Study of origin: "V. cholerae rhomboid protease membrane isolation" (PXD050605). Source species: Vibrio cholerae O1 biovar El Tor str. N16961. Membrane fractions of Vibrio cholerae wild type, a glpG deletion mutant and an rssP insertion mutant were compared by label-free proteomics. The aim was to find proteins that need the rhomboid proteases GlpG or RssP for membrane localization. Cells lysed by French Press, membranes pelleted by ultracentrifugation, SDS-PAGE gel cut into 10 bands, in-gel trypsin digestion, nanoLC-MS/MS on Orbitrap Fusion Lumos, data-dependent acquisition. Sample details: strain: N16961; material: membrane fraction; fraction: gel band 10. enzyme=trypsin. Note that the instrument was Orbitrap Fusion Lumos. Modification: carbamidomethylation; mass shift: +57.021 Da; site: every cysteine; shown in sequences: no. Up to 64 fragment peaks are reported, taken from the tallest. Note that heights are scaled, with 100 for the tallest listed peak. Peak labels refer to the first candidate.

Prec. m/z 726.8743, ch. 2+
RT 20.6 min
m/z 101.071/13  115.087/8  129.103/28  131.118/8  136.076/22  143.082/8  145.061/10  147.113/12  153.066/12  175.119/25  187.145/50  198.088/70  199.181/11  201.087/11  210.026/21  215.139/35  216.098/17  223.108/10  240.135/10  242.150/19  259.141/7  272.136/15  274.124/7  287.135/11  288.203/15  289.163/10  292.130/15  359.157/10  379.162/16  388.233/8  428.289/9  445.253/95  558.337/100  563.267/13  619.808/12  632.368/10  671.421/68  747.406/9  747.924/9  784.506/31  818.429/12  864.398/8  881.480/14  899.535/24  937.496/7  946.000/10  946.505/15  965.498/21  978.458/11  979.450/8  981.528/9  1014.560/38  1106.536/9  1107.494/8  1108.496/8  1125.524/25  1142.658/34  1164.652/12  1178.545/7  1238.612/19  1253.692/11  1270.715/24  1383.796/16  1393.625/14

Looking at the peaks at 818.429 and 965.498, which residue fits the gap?
Subtraction gives 147.069, which matches the residue mass of phenylalanine (F) (147.068).

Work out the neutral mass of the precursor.
Evaluating 2 × (m/z − 1.00728) gives 1451.734 Da.

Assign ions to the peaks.
y1-H2O (129.103); y1 (147.113); a2 (187.145); b2 (215.139); y9++ (563.267); y10++ (619.808); y5 (632.368); y7 (818.429); y8 (965.498); y9-NH3 (1108.496); y9 (1125.524); y10 (1238.612)

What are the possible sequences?
TIICFADKELDK
Probability: 99%

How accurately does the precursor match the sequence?
From the calculated m/z, 726.8738, an error of +0.7 ppm follows.

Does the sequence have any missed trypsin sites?
Yes: after K8 (1 in all).

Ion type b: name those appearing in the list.
b2.

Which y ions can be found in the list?
y1, y5, y7, y8, y9 and y10.